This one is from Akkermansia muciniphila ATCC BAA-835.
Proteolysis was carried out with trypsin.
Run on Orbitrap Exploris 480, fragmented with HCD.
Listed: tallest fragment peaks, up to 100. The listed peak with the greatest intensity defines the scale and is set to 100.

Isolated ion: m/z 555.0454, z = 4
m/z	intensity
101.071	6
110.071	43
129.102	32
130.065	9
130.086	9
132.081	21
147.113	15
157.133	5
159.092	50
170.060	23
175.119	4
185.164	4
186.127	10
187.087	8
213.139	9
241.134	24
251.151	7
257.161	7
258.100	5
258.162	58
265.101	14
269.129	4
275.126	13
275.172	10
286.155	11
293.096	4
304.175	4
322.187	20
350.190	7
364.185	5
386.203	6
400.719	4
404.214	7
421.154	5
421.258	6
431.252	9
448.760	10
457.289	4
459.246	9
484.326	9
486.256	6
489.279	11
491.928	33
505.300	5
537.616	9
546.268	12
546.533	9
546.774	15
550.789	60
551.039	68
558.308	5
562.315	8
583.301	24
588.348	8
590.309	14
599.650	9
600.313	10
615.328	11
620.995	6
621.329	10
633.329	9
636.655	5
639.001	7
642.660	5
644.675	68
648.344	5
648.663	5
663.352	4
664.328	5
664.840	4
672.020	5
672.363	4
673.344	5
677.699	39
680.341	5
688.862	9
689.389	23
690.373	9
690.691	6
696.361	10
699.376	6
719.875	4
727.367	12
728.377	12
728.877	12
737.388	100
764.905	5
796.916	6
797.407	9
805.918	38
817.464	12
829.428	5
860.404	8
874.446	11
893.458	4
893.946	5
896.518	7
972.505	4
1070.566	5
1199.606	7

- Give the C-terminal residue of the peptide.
  It is lysine (K).

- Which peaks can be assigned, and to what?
  y1 = 147.11 | y2 = 275.17 | y3 = 404.21 | y8 = 972.51 | y10++ = 615.33 | y11++ = 688.86 | y12++ = 737.39 | y12+++ = 491.93 | y13++ = 805.92 | y13+++ = 537.62 | y14++ = 874.45 | y14+++ = 583.30 | y15+++ = 621.00 | y16+++ = 644.68 | y17+++ = 677.70 | b2 = 286.16 | y1-H2O = 129.10 | y1-NH3 = 130.09 | y2-H2O = 257.16 | y3-H2O = 386.20 | y12-H2O++ = 728.38 | y12-NH3++ = 728.88 | y13-H2O++ = 796.92 | y13-NH3++ = 797.41 | b11-NH3++ = 663.35 | a2 = 258.16 | p-NH3++++ = 550.79 | IH internal = 251.15 | HH internal = 275.13 | AIH internal = 322.19 | VAIH internal = 421.26 | AIHH internal = 459.25 | imm. Q = 101.07 | imm. H = 110.07 | imm. W = 159.09 | p-NH3++++ iso1 = 551.04 | y15+++ iso1 = 621.33

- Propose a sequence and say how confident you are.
  WVAIHHPFTRPVKEDEQK
Confidence in the match: firm
Other candidates: none